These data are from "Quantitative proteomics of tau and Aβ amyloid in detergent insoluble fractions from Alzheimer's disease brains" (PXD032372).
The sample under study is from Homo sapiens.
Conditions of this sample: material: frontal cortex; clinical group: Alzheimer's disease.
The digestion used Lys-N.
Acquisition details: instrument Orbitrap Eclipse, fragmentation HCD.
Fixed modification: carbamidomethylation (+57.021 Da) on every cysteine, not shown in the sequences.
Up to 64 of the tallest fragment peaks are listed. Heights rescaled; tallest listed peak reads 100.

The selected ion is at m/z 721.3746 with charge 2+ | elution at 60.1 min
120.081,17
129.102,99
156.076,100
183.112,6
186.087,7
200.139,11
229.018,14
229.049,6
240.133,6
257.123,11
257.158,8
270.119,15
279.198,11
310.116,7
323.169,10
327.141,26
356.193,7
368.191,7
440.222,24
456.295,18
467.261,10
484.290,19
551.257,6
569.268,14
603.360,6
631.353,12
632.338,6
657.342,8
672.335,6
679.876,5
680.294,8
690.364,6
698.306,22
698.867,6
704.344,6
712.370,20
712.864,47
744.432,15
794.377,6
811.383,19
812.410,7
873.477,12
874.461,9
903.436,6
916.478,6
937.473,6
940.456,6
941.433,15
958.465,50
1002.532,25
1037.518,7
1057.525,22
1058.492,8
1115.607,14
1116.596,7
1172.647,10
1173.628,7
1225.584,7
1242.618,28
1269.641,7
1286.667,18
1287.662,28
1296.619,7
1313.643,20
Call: KAGQVFLEELGNH (0.99)
Mods: none; Molecular formula: C64H100N18O20; Calculated mass: 1440.7361 Da; Precursor error: -1.0 ppm; Bonds covered: 12 of 12; Protein match: 2',3'-cyclic-nucleotide 3'-phosphodiesterase (CNP, P09543); Protein positions: 204-216; Residues whose order the peaks leave open: none
Matched peaks: imm(F) at 120.081; y1 at 156.076; b2-NH3 at 183.112; int(GQ) at 186.087; b2 at 200.139; b3-NH3 at 240.133; int(AGQ) at 257.123; b3 at 257.158; y2 at 270.119; y3-NH3 at 310.116; y3 at 327.141; int(AGQV) at 356.193; b4-NH3 at 368.191; y4 at 440.222; a5 at 456.295; b5-NH3 at 467.261; b5 at 484.290; y5-H2O at 551.257; y5 at 569.268; a6 at 603.360; b6 at 631.353; y6-H2O at 680.294; y6 at 698.306; p-H2O++ at 712.370; p-NH3++ at 712.864; b7 at 744.432; y7-NH3 at 794.377; y7 at 811.383; b8 at 873.477; y8-H2O at 940.456; y8-NH3 at 941.433; y8 at 958.465; b9 at 1002.532; y9 at 1057.525; b10 at 1115.607; b11 at 1172.647; y11-NH3 at 1225.584; y11 at 1242.618; b12-NH3 at 1269.641; b12 at 1286.667; b12 isotope at 1287.662; y12-NH3 at 1296.619; y12 at 1313.643